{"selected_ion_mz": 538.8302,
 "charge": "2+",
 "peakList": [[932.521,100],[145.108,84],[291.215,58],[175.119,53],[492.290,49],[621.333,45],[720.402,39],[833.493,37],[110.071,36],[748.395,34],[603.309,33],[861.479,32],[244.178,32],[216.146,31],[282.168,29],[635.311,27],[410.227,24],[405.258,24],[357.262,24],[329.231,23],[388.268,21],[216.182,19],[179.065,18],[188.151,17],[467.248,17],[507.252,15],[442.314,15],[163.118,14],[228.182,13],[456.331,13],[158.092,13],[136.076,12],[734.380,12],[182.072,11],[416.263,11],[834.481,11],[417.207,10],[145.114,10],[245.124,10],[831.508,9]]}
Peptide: [iTRAQ4plex]-VLVESNK[iTRAQ4plex]
Assignment confidence: almost certain
Modifications: an iTRAQ 4-plex tag on the N-terminus and an iTRAQ 4-plex tag on K7; Elemental formula: C42[13C]6H85N11[15N]2O14; Precursor mass error: -2.1 ppm; Matched intensity: 39%; Source protein: Copper-transporting ATPase 1 (Atp7a, Q64430)
Interpreted peaks:
* 291.215 = y1
* 405.258 = y2
* 492.290 = y3
* 621.333 = y4
* 720.402 = y5
* 833.493 = y6
* 244.178 = b1
* 357.262 = b2
* 456.331 = b3
* 216.182 = a1
* 145.108 = whole tag

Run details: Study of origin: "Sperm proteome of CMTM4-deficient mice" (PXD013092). Sample source (organism): Mus musculus. Recorded for this sample: material: sperm; itraq mix: Cmtm4 knockout and wild type. Peptides were generated by digestion with trypsin. Instrument for these spectra: Q Exactive.